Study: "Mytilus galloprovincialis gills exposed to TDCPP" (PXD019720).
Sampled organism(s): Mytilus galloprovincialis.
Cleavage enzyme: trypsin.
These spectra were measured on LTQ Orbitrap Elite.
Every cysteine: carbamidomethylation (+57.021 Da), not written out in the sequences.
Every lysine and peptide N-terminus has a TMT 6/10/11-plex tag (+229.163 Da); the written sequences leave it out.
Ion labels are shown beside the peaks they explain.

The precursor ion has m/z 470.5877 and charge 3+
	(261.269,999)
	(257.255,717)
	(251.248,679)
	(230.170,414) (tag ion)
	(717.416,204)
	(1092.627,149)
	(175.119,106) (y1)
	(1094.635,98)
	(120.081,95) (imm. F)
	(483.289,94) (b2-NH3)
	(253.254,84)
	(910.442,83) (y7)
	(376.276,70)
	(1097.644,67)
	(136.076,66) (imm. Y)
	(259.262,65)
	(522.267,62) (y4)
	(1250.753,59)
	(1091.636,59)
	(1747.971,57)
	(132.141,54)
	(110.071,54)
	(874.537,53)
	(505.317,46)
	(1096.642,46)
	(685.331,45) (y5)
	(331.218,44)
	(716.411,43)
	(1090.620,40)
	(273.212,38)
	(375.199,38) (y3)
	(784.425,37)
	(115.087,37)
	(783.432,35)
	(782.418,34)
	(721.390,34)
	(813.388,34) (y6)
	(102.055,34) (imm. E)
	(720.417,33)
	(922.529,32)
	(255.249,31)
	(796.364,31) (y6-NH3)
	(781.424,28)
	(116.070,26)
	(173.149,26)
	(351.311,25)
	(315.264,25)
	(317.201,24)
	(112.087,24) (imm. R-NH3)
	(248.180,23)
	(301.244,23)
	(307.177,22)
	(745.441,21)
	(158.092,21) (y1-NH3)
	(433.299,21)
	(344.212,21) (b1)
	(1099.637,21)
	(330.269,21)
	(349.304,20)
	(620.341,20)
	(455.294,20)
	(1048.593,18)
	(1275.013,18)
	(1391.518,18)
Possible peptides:
#1 NRPQYFAER: fairly high, 90%
Formula: C60[13C]4H97N18[15N]O17
Monoisotopic mass: 1408.7414 Da
Protein match: Annexin (MGAL_10B036315, A0A8B6HKX6)
Position in protein: 161-169
Organism: Mytilus galloprovincialis
Order not shown by the fragments: A7-E8